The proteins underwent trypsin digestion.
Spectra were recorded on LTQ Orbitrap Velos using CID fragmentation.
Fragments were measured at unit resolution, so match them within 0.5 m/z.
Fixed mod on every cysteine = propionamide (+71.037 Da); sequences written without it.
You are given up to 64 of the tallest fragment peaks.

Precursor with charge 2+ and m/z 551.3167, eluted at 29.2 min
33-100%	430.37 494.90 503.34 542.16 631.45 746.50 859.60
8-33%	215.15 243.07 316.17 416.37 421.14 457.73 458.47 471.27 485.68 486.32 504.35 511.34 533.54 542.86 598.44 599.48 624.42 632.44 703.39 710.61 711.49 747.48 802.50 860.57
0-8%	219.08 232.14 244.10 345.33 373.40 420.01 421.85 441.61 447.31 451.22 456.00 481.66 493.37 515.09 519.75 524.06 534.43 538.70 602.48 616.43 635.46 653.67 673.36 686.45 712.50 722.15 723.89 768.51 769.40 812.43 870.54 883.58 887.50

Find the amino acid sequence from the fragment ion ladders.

Precursor: m/z 551.3167; charge: 2+; neutral mass: 1100.619 Da.

In the y series, reading runs from the C-terminus and begins at water plus a proton (19.018):
y2 232.14: +213.12 = possibly G + R, or N + V
y3 345.33: +113.19 = L/I
y4 416.37: +71.04 = A
y5 503.34: +86.97 = S
y6 631.45: +128.11 = K/Q
y7 746.50: +115.05 = D
y8 859.60: +113.10 = L/I
Whole peptide (MH+) minus the last y ion: 242.03 = possibly E + L/I, or K/Q + N

b ions, from the N-terminus, starting at a proton (1.007):
b2 243.07: +242.06 = possibly E + L/I, or K/Q + N
b4 471.27: +228.20 = possibly D + L/I, or E + V, or M + P, or N + N
b6 686.45: +215.18 = possibly K/Q + S, or N + T
b8 870.54: +184.09 = possibly A + L/I, or P + S
From the last b ion to the whole peptide (MH+, less water): 213.08 = possibly G + R, or N + V

Together the steps give [242.06]LD(K/Q)SAL[213.12], with each open stretch written as its mass. Leu and Ile weigh the same, so both are written L.

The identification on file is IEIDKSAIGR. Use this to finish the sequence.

IE accounts for the 242.06 gap (calc. 242.127).
GR accounts for the 213.12 gap (calc. 213.123).
The peptide's calculated mass is 1100.619 Da.

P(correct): 0.99
Interpreted peaks: 215.15 a2+ or y2-NH3+ | 232.14 y2+ | 243.07 b2+ | 316.17 y6++ | 345.33 y3+ | 416.37 y4+ | 430.37 y8++ | 471.27 b4+ | 494.90 y9++ | 503.34 y5+ | 504.35 y5+ iso1 | 542.16 p-H2O++ | 631.45 y6+ | 632.44 y6+ iso1 | 686.45 b6+ | 746.50 y7+ | 747.48 y7+ iso1 | 859.60 y8+ | 860.57 y8+ iso1 | 870.54 b8+